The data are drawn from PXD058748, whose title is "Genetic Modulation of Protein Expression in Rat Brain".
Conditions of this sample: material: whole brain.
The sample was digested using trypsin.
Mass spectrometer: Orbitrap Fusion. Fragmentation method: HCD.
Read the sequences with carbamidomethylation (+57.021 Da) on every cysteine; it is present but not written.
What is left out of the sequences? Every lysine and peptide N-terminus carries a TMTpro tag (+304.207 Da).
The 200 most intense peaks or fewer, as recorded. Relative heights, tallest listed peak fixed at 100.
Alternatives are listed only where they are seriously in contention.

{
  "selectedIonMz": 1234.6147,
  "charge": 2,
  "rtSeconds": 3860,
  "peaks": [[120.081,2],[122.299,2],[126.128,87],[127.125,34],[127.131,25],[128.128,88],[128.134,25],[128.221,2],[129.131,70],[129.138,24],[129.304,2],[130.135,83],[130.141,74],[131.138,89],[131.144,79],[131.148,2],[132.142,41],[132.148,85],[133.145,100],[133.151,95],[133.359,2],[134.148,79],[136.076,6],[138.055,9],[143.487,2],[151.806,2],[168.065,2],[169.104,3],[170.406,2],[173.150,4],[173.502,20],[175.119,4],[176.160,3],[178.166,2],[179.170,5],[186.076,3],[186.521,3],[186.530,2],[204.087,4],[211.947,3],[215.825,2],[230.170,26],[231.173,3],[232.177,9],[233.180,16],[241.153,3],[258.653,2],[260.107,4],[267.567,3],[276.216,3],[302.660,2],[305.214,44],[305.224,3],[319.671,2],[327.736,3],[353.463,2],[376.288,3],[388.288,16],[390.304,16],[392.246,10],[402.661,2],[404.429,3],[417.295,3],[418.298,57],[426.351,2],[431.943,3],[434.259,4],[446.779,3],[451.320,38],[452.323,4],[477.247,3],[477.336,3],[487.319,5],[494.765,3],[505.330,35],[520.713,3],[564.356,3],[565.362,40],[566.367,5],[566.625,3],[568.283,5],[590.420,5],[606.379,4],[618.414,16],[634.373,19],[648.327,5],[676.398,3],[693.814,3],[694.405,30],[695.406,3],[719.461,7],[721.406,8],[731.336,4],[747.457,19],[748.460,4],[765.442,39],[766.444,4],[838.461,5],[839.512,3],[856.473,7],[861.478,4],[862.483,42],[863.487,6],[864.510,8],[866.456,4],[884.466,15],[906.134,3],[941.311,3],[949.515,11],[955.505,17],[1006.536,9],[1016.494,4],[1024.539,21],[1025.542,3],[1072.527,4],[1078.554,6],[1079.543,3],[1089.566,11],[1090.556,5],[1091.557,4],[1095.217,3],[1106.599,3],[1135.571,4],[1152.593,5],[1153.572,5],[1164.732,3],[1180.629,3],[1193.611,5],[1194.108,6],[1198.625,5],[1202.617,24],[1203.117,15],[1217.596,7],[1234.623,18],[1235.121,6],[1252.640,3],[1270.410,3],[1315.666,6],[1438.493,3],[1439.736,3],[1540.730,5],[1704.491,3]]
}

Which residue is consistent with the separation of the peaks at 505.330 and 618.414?
Taking the difference yields 113.084, in agreement with leucine or isoleucine (L/I), residue mass 113.084.

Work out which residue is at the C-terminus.
Lysine (K)

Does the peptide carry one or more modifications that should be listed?
Yes, the peptide is modified: oxidation on M8.

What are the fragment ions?
  451.320 y1
  565.362 y2
  694.405 y3
  765.442 y4
  864.510 y5
  1024.539 y6
  1152.593 y7
  1315.666 y8
  418.298 b1
  505.330 b2
  618.414 b3
  747.457 b4
  862.483 b5
  949.515 b6
  1006.536 b7
  1153.572 b8
  676.398 y3-H2O
  487.319 b2-H2O
  1135.571 b8-H2O
  1252.640 b9-CH4SO
  1540.730 b11-CH4SO
  390.304 a1
  477.336 a2
  590.420 a3
  719.461 a4
  1202.617 precursor-CH4SO++
  1234.623 precursor++
  260.107 internal CV
  136.076 immonium Y
  305.214 tag ion
  126.128 reporter ion
  127.125 reporter ion
  127.131 reporter ion
  128.128 reporter ion
  128.134 reporter ion
  129.131 reporter ion
  129.138 reporter ion
  130.135 reporter ion
  130.141 reporter ion
  131.138 reporter ion
  131.144 reporter ion
  131.148 reporter ion
  132.142 reporter ion
  132.148 reporter ion
  133.145 reporter ion
  133.151 reporter ion
  134.148 reporter ion
  452.323 y1 isotope
  566.367 y2 isotope
  695.406 y3 isotope
  748.460 b4 isotope
  766.444 y4 isotope
  863.487 b5 isotope
  1025.542 y6 isotope
  1203.117 precursor-CH4SO++ isotope
  1235.121 precursor++ isotope

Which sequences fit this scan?
LSLEDSGM(ox)YQCVAENK (prob. 99%)

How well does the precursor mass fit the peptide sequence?
The theoretical m/z is 1234.6183, which gives an error of -2.9 ppm.